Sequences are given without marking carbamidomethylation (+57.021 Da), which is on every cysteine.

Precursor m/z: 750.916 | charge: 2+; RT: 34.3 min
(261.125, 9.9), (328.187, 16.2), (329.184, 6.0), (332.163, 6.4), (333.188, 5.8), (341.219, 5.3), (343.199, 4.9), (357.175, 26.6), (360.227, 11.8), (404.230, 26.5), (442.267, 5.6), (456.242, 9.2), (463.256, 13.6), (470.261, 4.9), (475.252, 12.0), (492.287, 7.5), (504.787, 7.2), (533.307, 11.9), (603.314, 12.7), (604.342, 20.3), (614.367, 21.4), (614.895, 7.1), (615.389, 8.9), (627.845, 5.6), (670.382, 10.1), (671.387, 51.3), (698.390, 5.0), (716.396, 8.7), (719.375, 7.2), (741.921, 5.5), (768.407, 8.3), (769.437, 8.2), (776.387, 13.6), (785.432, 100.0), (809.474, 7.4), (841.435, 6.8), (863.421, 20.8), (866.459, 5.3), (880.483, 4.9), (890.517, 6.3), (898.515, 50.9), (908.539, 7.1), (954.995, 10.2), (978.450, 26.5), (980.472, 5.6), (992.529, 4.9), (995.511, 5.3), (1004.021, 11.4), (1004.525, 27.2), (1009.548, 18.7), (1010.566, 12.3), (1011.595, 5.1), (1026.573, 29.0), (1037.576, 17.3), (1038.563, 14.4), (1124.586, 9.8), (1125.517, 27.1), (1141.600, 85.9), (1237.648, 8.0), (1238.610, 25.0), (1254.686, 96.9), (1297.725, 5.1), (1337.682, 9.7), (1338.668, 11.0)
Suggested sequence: FVLDQINGPLWAK
Match confidence: 0.99
Modifications: none
Theoretical neutral mass: 1499.8136 Da
Share of listed intensity explained: 57%
Peak labels: 404.230 y3, 614.367 y5, 671.387 y6, 785.432 y7, 898.515 y8, 1026.573 y9, 1141.600 y10, 1254.686 y11, 627.845 y11^2+, 360.227 b3, 475.252 b4, 603.314 b5, 716.396 b6, 768.407 y7-NH3, 1009.548 y9-NH3, 1237.648 y11-NH3, 698.390 b6-H2O, 1337.682 b12-NH3, 328.187 int VLD, 357.175 int LDQ, 470.261 int LDQI
Likely co-fragmented peptide: IQVDLVDKVLFDSGDASISAR [z=3] - 333.188 y3, 341.219 b3, 456.242 b4, 533.307 y5, 604.342 y6, 776.387 y8, 863.421 y9, 978.450 y10, 1125.517 y11

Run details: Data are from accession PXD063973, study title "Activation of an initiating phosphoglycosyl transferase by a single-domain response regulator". The sample was obtained from Myxococcus xanthus DK 1622. Conditions of this sample: strain: DK1622 background; material: cells. Protease used: trypsin. Recorded with HCD fragmentation (instrument: Orbitrap Exploris 480).